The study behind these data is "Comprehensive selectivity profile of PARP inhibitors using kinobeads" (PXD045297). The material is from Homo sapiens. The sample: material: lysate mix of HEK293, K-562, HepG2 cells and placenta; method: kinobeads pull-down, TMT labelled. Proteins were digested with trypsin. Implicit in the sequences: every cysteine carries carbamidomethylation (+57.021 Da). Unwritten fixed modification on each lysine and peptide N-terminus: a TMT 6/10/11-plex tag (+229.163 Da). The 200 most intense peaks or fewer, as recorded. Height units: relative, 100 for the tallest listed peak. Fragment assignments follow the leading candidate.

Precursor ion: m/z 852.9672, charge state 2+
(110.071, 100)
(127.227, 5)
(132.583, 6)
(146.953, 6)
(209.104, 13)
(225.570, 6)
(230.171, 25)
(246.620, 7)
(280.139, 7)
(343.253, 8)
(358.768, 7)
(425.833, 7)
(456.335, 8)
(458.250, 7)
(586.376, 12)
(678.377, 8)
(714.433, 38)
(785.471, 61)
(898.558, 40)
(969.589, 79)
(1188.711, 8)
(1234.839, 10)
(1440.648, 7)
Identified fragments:
- b1, 343.253
- b4, 586.376
- b5, 714.433
- b6, 785.471
- b7, 898.558
- b8, 969.589
- int AH, 209.104
- int AHA, 280.139
- immonium H, 110.071
- cleaved tag, 230.171
Proposed sequence: ITAAQALAHAYFAQ (85%); or another sequence or form (15%)
PTMs: only the fixed ones | Calculated mass: 1703.9198 Da | Mass error: +0.0 ppm | Intensity explained: 80% | Bond coverage: 6 of 13 | Protein: Mitogen-activated protein kinase 14 (MAPK14, Q16539) | Residues whose order the peaks leave open: T2-A4, H9-Q14